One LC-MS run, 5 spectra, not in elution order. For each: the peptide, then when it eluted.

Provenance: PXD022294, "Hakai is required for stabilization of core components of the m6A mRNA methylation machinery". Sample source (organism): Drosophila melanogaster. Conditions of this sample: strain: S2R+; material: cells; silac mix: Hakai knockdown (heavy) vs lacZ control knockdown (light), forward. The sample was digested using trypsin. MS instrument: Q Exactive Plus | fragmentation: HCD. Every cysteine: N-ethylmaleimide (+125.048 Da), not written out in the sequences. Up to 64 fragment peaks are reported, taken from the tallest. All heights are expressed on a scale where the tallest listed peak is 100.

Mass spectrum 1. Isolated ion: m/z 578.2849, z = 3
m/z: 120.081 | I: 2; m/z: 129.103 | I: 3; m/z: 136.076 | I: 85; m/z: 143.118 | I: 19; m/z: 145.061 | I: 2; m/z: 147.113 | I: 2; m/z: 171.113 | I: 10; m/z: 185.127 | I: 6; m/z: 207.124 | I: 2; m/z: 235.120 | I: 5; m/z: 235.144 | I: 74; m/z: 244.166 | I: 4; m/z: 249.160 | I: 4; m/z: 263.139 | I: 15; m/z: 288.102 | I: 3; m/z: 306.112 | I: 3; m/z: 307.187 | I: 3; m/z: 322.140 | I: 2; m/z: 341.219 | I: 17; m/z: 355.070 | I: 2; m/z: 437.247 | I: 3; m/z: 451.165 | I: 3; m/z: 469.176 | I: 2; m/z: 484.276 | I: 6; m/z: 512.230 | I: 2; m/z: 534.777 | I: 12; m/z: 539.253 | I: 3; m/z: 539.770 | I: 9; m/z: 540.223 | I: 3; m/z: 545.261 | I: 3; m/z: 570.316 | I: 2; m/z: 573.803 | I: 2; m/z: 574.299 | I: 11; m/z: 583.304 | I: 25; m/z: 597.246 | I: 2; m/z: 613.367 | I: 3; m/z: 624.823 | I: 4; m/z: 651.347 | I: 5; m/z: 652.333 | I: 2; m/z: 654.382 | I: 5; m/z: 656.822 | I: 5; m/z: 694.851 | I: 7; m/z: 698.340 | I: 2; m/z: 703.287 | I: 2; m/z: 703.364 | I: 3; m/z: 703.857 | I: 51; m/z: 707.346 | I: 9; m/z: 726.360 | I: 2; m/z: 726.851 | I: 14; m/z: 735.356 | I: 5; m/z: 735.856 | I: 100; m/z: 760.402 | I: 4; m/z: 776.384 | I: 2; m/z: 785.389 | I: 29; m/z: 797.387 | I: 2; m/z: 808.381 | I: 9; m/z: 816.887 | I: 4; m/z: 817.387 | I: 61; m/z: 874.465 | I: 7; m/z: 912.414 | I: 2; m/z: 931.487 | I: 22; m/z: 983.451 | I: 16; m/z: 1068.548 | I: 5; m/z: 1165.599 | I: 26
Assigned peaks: y(1) at 185.127; y(4) at 484.276; y(6) at 654.382; y(8) at 874.465; y(9) at 931.487; y(10) at 1068.548; y(10)(2+) at 534.777; y(11) at 1165.599; y(11)(2+) at 583.304; y(12)(2+) at 656.822; y(13)(2+) at 707.346; y(14)(2+) at 735.856; y(15)(2+) at 817.387; y(15)(3+) at 545.261; b(2) at 263.139; y(11)-H2O(2+) at 574.299; y(12)-CH4SO(2+) at 624.823; y(13)-H2O(2+) at 698.340; y(14)-CH4SO(2+) at 703.857; y(14)-H2O(2+) at 726.851; y(15)-CH4SO(2+) at 785.389; y(15)-H2O(2+) at 808.381; a(2) at 235.144; int GL-CO at 143.118; int GL at 171.113; int PH-CO at 207.124; int PH at 235.120; int GTM(+15.99)-H2O at 288.102; int GTM(+15.99) at 306.112; int YGT at 322.140; int GLGL at 341.219; int YGTM(+15.99) at 469.176; Y immonium at 136.076
Candidate peptides: {"VYGTM(+15.99)PHGGYGLGLER(+10.01)": "very high"}
RT: 65.1 min

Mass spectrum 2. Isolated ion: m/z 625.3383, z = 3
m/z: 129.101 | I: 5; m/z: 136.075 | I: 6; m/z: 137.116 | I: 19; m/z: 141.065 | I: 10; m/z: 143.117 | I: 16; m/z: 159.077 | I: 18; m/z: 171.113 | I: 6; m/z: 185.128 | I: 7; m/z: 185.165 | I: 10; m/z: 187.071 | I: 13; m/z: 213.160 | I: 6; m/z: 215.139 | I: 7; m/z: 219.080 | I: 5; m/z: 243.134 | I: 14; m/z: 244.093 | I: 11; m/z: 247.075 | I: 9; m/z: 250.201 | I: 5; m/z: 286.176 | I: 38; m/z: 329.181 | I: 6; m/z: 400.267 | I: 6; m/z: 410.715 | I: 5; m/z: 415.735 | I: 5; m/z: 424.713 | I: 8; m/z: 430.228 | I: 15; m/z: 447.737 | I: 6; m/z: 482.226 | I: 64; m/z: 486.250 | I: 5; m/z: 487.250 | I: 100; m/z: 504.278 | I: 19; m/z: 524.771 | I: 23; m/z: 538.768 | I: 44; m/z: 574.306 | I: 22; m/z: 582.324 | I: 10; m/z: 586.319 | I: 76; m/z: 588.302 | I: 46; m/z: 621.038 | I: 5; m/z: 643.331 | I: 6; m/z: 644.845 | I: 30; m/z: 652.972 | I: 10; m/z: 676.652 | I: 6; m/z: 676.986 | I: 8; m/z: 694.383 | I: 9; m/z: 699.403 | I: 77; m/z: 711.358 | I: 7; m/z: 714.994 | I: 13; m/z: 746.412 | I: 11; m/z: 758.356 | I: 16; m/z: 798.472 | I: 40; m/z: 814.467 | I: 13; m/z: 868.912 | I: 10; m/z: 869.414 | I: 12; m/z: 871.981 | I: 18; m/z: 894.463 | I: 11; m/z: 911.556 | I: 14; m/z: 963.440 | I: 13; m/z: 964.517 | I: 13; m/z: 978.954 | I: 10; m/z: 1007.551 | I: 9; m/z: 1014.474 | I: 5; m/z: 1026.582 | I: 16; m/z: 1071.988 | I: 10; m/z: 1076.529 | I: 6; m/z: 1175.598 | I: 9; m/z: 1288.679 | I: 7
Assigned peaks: y(1) at 185.128; y(2) at 286.176; y(4) at 430.228; y(5) at 487.250; y(6) at 586.319; y(7) at 699.403; y(8) at 798.472; y(9) at 911.556; y(10) at 1026.582; y(11)(2+) at 582.324; y(14)(2+) at 746.412; y(15)(2+) at 814.467; y(16)(2+) at 871.981; b(2) at 247.075; b(6) at 711.358; b(7)(2+) at 424.713; b(8) at 963.440; b(8)(2+) at 482.226; b(9) at 1076.529; b(9)(2+) at 538.768; b(10) at 1175.598; b(10)(2+) at 588.302; b(11) at 1288.679; b(11)(2+) at 644.845; b(12)(2+) at 694.383; a(2) at 219.080; int IV-CO at 185.165; int IV at 213.160; int SQI at 329.181
Candidate peptides: {"MDK(+8.01)SQIHDIVLVGGSTR(+10.01)": "very high"}
RT: 71.0 min

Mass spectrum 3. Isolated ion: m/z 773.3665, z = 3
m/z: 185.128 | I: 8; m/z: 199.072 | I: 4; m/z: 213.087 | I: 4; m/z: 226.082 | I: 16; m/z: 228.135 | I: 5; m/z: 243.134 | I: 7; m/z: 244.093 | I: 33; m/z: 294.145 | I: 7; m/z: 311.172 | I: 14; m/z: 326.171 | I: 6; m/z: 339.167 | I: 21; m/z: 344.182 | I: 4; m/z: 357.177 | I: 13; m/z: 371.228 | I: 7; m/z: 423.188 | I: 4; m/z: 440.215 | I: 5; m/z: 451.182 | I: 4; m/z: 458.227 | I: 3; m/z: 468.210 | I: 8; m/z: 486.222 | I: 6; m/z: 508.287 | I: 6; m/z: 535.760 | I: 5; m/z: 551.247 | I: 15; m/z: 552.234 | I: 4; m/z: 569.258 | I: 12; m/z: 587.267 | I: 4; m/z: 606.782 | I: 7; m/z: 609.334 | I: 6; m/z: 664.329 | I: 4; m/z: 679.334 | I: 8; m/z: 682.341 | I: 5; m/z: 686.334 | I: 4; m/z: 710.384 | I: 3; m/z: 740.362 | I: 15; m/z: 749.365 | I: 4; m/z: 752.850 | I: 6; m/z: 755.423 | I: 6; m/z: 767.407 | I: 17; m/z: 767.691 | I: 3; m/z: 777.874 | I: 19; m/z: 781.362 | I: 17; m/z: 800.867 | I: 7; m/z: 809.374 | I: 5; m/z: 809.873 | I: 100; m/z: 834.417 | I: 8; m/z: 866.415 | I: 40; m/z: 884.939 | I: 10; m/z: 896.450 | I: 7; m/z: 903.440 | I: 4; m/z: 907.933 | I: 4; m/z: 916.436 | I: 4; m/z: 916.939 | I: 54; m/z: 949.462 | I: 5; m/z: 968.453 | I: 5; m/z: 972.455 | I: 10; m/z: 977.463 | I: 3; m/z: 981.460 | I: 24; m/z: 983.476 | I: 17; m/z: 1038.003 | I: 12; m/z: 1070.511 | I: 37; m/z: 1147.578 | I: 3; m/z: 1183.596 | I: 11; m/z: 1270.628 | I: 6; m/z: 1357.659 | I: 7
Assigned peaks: y(1) at 185.128; y(3) at 371.228; y(4) at 508.287; y(5) at 609.334; y(6) at 710.384; y(7) at 767.407; y(8) at 896.450; y(9) at 983.476; y(10) at 1070.511; y(10)(2+) at 535.760; y(11) at 1183.596; y(12) at 1270.628; y(13) at 1357.659; y(13)(2+) at 679.334; y(14)(2+) at 752.850; y(15)(2+) at 781.362; y(16)(2+) at 809.873; y(17)(2+) at 866.415; y(18)(2+) at 916.939; y(19)(2+) at 981.460; y(20)(2+) at 1038.003; b(2) at 244.093; b(3) at 357.177; b(4) at 486.222; b(5) at 587.267; y(8)-NH3(2+) at 440.215; y(15)-CH4SO(2+) at 749.365; y(16)-CH4SO(2+) at 777.874; y(16)-H2O(2+) at 800.867; y(17)-CH4SO(2+) at 834.417; y(18)-CH4SO(2+) at 884.939; y(18)-H2O(2+) at 907.933; y(19)-CH4SO(2+) at 949.462; y(19)-H2O(2+) at 972.455; b(2)-H2O at 226.082; b(3)-H2O at 339.167; b(4)-H2O at 468.210; b(5)-H2O at 569.258; b(6)-H2O at 682.341; a(4) at 458.227; precursor-NH3(3+) at 767.691; int NL at 228.135; int LE at 243.134; int LET-H2O at 326.171; int LET at 344.182
Candidate peptides: {"ENLETLGGM(+15.99)SSISSEGTTHSVR(+10.01)": "very high"}
RT: 66.0 min

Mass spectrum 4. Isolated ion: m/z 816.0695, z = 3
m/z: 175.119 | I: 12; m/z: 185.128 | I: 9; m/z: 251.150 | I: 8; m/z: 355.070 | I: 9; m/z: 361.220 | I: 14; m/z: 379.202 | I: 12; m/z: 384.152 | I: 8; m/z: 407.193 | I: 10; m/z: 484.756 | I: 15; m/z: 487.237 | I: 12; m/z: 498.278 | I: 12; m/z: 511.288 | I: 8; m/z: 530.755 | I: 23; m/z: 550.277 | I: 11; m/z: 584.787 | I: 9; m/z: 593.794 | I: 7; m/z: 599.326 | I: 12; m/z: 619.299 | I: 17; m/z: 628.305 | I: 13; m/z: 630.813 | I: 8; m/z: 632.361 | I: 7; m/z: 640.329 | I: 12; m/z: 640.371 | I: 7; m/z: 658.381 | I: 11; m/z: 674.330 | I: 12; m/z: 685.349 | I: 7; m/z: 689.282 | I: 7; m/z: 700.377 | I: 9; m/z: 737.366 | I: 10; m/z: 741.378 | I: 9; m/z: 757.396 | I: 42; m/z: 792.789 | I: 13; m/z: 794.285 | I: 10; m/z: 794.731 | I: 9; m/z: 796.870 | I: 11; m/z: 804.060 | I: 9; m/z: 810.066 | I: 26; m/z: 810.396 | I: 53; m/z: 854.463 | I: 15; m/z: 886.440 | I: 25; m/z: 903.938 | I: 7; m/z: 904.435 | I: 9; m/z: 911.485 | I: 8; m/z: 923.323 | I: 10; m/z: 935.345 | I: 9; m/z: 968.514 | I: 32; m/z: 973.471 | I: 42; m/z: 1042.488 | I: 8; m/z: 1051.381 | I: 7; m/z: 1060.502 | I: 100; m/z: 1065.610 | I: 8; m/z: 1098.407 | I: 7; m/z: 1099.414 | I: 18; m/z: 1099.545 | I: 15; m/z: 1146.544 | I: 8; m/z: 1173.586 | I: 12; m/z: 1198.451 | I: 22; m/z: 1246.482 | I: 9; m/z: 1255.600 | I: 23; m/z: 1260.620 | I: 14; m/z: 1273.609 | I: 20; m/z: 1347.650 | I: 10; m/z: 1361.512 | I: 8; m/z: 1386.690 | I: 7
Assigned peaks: y(1) at 175.119; y(3) at 361.220; y(4) at 498.278; y(5) at 599.326; y(6) at 700.377; y(7) at 757.396; y(7)(2+) at 379.202; y(8) at 886.440; y(9) at 973.471; y(9)(2+) at 487.237; y(10) at 1060.502; y(10)(2+) at 530.755; y(11) at 1173.586; y(12) at 1260.620; y(12)(2+) at 630.813; y(13) at 1347.650; y(13)(2+) at 674.330; y(16)(2+) at 796.870; y(18)(2+) at 903.938; y(22)(2+) at 1146.544; b(4) at 511.288; b(5) at 640.329; b(6) at 741.378; b(7) at 854.463; b(8) at 911.485; b(9) at 968.514; b(9)(2+) at 484.756; b(10) at 1099.545; b(10)(2+) at 550.277; b(11)(2+) at 593.794; b(12) at 1273.609; b(13) at 1386.690; b(14)(2+) at 737.366; y(10)-H2O at 1042.488; b(11)-H2O(2+) at 584.787; b(12)-H2O at 1255.600; b(12)-H2O(2+) at 628.305; precursor-H2O(3+) at 810.066; precursor-NH3(3+) at 810.396; y(18)(2+) isotope at 904.435
Candidate peptides: {"(+26.02)-KENLETLGGMSSISSEGTTHSVR": "high"}
RT: 82.3 min

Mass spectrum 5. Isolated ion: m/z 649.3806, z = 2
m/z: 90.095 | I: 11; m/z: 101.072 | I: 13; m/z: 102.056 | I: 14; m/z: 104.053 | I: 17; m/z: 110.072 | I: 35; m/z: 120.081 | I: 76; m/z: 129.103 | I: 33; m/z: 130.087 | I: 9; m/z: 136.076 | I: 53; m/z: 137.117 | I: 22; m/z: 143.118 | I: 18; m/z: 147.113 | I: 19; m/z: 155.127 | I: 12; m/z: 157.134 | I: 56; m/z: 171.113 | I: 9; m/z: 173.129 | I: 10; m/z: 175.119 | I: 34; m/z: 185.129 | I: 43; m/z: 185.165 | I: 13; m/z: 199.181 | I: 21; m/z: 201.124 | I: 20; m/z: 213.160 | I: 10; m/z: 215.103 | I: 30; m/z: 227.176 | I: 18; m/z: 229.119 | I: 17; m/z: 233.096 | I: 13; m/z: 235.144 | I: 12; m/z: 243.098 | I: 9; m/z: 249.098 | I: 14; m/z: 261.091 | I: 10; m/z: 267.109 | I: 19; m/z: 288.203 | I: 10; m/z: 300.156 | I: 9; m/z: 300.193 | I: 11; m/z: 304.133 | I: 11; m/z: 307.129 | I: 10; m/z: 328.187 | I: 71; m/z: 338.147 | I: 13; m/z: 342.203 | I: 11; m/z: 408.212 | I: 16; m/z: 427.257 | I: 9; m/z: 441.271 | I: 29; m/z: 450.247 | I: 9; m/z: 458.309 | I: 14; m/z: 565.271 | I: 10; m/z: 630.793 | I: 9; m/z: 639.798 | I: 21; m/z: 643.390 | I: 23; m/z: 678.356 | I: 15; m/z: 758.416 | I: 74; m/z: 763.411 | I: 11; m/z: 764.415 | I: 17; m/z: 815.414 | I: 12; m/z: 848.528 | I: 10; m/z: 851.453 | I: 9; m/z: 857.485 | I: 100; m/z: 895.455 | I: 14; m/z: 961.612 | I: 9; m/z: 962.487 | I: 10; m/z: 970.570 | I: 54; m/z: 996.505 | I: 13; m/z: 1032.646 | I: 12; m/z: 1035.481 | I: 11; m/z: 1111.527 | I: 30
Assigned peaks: y(1) at 175.119; y(2) at 288.203; y(4) at 458.309; y(6) at 643.390; y(7) at 758.416; y(8) at 857.485; y(9) at 970.570; b(2) at 215.103; b(3) at 328.187; b(4) at 441.271; a(3) at 300.193; int DIL at 342.203
Candidate peptides: {"VDILVN(+0.98)NAGILR": "very high"}
RT: 112.6 min